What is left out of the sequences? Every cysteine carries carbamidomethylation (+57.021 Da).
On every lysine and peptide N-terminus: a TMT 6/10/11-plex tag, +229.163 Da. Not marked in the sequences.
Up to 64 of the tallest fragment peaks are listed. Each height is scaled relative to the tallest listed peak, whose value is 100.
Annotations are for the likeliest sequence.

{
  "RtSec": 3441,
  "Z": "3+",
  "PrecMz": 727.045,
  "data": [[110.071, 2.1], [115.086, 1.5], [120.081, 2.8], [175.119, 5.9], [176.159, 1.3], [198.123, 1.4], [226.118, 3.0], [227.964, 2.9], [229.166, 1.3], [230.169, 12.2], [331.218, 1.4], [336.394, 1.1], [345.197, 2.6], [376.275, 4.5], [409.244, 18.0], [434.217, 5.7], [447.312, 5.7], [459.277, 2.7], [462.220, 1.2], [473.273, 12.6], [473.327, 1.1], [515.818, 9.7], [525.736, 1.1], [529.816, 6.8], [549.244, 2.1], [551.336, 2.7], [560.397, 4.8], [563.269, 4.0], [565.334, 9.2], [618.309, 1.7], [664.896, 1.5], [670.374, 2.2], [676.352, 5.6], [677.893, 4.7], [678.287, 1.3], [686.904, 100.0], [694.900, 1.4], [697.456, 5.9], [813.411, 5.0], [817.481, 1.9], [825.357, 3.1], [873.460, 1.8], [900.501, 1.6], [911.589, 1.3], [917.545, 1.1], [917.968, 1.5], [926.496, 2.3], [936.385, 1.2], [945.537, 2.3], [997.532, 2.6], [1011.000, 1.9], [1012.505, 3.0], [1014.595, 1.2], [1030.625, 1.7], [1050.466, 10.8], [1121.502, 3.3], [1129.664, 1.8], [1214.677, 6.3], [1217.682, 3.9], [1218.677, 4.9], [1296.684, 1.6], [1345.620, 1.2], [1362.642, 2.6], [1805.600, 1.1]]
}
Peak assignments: y1 +R 175.12, y3 +CV 434.22, y4 +D 549.24, y5 +E 678.29, y6 +F 825.36, y8 +PQ 1050.47, y8^2 525.74, y9 +A 1121.50, y11 +QL 1362.64, y13^2 +KD 917.97, b1 +D 345.20, b3 +KD 817.48, b3^2 409.24, b4 +Q 945.54, b4^2 473.27, b5^2 +L 529.82, b6 +A 1129.66, b6^2 565.33, b8^2 +PQ 677.89, b11^2 +FED 873.46, y7-17 936.39, y11-17 1345.62, a4 917.55, F immonium 120.08, whole tag 230.17
Putative peptide: DKDQLAPQFEDCVR
ID confidence: confident
Modifications: only the fixed ones | Molecular formula: C88[13C]8H153N23[15N]2O30S | Explained intensity: 36% | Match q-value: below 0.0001 | Protein's organism: Drosophila melanogaster | Precursor neutral mass: 2178.113 Da | Order taken from the database: K2-D3, P7-Q8, C12-V13

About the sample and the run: Sample source (organism): Drosophila melanogaster. The sample: material: embryos; time: 18-24 h after egg laying; extract: anti-HA immunoprecipitation; mixed conditions: BRWD3-HA IP and Oregon-R control IP, 3 replicates each. For digestion, trypsin was used. Fragmentation: HCD; instrument: Orbitrap Fusion.